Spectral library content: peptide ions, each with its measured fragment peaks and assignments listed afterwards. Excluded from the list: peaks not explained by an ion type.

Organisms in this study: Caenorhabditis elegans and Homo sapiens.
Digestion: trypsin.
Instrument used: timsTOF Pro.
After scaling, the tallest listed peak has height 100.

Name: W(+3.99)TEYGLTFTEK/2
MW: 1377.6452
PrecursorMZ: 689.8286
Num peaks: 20
264.133 2 a2
274.119 4 b2-H2O
292.130 10 b2
377.203 11 y3
403.163 7 b3-H2O
421.170 9 b3
524.270 17 y4
584.236 5 b4
607.309 2 y5-H2O
625.318 54 y5
738.403 24 y6
777.413 4 y7-H2O
795.422 100 y7
940.475 2 y8-H2O
958.482 80 y8
1069.511 6 y9-H2O
1087.526 67 y9
1170.562 11 y10-H2O
1188.573 82 y10
1378.649 22 precursor
Confidence: 90%